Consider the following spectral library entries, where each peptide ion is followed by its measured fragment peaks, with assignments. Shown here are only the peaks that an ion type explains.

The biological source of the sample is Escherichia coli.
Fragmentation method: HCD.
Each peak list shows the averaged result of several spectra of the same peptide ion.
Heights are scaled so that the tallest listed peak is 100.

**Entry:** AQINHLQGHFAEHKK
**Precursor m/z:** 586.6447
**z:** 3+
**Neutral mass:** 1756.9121
m/z, Abundance, label
200.10, 100, b2
779.91, 56, y13 2+
129.10, 52, y1-H2O
183.08, 45, b2-NH3
723.37, 38, y12 2+
759.41, 31, y6
147.11, 30, y1
666.35, 30, y11 2+
275.21, 23, y2
130.09, 23, y1-NH3
612.35, 22, y5
266.16, 19, int. HK
412.27, 19, y3
953.49, 18, y8
252.11, 17, int. NH
771.40, 17, y13-NH3 2+
714.86, 13, y12-NH3 2+
1081.55, 12, y9
500.26, 12, b9 2+
1194.64, 12, y10
806.41, 12, b14 2+
597.82, 11, y10 2+
862.45, 11, b8
580.97, 11, parent-NH3 3+
END
P(correct): 0.99

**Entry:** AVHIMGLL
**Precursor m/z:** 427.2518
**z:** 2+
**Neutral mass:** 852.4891
m/z, Abundance, label
86.10, 100, immonium L/I
132.10, 49, y1
308.17, 32, b3
609.32, 11, b6
421.26, 9, b4
110.07, 8, immonium H
251.15, 5, int. HI
143.12, 5, a2
104.05, 4, immonium M
223.16, 4, int. HI-CO
290.16, 4, b3-H2O
72.08, 4, immonium V
393.26, 3, a4
581.32, 3, a6
552.30, 3, b5
439.21, 2, int. HIMG
171.11, 2, b2
245.19, 2, y2
237.13, 1, int. VH
END
P(correct): 0.99

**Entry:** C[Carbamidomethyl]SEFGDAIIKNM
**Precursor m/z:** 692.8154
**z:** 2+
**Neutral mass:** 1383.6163
m/z, Abundance, label
264.10, 100, y2
150.06, 55, y1
247.07, 48, y2-NH3
767.26, 39, b7
104.05, 39, immonium M
377.11, 31, b3
880.35, 31, b8
120.08, 26, immonium F
244.09, 24, int. GDA
749.26, 22, b7-H2O
102.05, 22, immonium E
359.10, 19, b3-H2O
696.23, 18, b6
357.17, 18, int. GDAI
248.07, 16, b2
862.34, 15, b8-H2O
133.04, 12, a1
391.16, 11, int. FGDA
END
P(correct): 0.99

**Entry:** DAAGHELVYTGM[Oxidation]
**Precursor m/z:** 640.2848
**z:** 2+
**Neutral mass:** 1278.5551
m/z, Abundance, label
159.08, 100, a2
166.05, 100, y1
581.23, 94, b6
223.07, 83, y2
694.32, 65, b7
110.07, 64, immonium H
136.08, 52, immonium Y
452.19, 41, b5
793.38, 30, b8
424.19, 28, a5
324.13, 27, y3
553.24, 21, a6
102.05, 19, immonium E
666.32, 18, a7
END
P(correct): 0.99